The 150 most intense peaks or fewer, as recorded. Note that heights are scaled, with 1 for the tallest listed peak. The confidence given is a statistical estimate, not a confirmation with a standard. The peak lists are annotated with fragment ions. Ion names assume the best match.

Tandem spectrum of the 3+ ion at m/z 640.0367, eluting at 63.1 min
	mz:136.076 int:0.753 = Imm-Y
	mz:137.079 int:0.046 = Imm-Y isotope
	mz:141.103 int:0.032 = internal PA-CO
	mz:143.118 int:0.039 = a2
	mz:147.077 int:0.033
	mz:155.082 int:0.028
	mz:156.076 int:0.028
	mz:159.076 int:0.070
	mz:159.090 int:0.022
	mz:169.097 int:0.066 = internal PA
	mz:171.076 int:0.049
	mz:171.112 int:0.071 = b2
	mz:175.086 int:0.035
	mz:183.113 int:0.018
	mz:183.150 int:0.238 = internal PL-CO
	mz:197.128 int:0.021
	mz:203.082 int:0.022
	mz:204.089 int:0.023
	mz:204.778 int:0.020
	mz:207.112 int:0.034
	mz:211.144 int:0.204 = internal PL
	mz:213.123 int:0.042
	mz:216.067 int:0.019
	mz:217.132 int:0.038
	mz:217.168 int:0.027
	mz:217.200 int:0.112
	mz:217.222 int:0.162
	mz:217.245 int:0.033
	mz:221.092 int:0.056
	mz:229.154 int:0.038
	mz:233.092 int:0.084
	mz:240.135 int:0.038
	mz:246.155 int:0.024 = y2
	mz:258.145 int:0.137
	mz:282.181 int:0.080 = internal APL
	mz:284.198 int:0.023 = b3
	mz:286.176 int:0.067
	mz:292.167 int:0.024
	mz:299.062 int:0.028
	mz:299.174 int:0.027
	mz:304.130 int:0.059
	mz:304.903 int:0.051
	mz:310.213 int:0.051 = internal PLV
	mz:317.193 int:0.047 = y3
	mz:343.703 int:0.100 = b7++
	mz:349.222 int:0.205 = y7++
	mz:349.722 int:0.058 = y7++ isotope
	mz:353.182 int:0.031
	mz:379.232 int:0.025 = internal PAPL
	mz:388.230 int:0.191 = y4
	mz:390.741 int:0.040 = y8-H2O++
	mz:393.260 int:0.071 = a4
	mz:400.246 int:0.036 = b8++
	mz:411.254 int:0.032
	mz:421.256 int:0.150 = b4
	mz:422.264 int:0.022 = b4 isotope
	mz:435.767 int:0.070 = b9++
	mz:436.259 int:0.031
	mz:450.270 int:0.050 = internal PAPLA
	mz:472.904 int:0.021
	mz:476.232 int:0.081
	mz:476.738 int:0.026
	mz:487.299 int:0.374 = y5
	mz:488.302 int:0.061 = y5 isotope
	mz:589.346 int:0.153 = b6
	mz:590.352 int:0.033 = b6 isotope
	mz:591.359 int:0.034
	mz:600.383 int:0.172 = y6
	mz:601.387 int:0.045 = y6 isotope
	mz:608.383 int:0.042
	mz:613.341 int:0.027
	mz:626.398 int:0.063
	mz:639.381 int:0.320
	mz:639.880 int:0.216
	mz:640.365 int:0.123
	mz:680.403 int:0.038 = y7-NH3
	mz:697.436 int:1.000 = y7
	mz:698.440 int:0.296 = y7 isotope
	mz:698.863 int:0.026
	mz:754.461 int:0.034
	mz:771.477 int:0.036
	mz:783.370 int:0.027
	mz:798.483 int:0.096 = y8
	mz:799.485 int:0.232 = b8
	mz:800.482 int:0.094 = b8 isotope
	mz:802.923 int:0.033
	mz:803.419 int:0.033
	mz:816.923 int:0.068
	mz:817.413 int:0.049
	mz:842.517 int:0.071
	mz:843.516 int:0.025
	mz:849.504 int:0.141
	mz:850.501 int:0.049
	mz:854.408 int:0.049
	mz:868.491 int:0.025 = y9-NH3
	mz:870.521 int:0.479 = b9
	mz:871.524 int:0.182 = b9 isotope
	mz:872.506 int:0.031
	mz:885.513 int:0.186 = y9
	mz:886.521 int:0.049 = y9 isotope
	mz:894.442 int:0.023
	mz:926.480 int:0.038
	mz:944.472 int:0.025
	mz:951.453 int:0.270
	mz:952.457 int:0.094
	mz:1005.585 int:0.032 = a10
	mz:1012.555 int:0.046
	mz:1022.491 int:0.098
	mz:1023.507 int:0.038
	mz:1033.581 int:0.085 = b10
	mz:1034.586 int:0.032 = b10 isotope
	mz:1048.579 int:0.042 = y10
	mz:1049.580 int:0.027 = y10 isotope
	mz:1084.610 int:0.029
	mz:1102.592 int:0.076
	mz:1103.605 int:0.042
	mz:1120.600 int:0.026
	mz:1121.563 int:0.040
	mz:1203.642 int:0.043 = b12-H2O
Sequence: GLLHPAPLAYSTPLVAARA
P(correct): 99%
Mods: none
Explained intensity: 62%
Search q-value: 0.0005
Source protein: Larval cuticle protein A2B (HERILL_LOCUS6310, A0A7R8YT67)
Protein positions: 41-59
Taxon: Hermetia illucens
Observed mass: 1917.088 Da
Order not shown by the fragments: G1-L2, P5-A6, R18-A19

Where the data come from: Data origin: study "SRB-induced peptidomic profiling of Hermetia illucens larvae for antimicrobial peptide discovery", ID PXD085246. Species: Hermetia illucens. The experiment did not involve protease digestion of the sample. Fragmentation: HCD; instrument: Q Exactive HF-X.